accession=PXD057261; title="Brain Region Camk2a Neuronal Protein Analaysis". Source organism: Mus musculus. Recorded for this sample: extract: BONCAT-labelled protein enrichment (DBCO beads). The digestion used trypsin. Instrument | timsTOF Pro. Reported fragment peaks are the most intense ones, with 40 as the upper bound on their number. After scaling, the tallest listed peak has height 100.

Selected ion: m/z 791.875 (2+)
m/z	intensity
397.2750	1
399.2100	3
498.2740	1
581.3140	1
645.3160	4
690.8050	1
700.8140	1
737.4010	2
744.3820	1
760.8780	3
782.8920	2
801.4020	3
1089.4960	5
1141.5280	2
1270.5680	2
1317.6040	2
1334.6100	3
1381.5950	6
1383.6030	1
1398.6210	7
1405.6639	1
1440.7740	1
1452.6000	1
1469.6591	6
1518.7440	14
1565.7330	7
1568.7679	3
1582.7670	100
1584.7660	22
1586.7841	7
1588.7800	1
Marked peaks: 399.2100 [y3]; 498.2740 [y4]; 645.3160 [y5]; 744.3820 [y6]; 801.4020 [y7]; 1141.5280 [y10]; 1270.5680 [y11]; 1398.6210 [y12]; 1469.6591 [y13]; 581.3140 [y5-CH4SO]; 737.4010 [y7-CH4SO]; 1381.5950 [y12-NH3]; 690.8050 [y12-H2O 2+]; 1405.6639 [y13-CH4SO]
Top candidate: LAQEN(-nh3)GWGVM(ox)VSHR [fair, 65%] / LAQ(-nh3)ENGWGVM(ox)VSHR [speculative, 10%]